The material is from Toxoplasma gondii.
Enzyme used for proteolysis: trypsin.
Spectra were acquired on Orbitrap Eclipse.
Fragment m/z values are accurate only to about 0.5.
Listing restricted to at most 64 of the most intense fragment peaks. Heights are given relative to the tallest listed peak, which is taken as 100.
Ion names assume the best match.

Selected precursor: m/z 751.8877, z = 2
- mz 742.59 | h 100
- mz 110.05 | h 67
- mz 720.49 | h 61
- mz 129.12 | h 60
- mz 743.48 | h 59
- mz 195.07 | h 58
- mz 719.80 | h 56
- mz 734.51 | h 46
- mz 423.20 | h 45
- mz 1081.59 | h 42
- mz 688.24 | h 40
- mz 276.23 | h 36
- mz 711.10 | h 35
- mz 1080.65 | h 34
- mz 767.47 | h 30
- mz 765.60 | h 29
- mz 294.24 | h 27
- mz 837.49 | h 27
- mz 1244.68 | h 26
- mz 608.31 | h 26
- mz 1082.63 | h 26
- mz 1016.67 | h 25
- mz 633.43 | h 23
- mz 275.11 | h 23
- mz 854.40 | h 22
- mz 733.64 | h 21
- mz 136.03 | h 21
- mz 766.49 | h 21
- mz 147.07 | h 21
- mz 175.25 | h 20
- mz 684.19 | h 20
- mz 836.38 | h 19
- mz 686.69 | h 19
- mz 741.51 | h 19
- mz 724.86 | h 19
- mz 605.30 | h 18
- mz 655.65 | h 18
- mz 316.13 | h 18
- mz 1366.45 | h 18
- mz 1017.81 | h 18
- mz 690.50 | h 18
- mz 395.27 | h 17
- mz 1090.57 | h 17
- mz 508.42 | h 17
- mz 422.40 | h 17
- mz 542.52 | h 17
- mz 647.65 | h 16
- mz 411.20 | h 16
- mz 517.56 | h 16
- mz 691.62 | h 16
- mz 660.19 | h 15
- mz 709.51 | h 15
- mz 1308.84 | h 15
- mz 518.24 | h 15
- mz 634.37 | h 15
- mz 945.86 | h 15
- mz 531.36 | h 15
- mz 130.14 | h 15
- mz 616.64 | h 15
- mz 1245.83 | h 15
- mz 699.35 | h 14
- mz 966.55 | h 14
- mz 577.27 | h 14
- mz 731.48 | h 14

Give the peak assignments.
147.07 y1 +K | 275.11 y2 +K | 422.40 y3 +F | 608.31 y5 +SV | 1080.65 y9 | 1308.84 y11 +VE | 195.07 b2 +HG | 294.24 b3 +V | 423.20 b4 +E | 633.43 b6 +PI | 1081.59 b10 | 129.12 y1-H2O | 966.55 y8-NH3 | 276.23 b3-H2O | 395.27 a4 | 605.30 y10++ or a6 | 742.59 precursor-H2O++ | 1082.63 b10 13C

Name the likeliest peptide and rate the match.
{"HGVEPIM(ox)DSVFKK": 0.99}

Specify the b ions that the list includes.
b2, b3, b4, b6 and b10.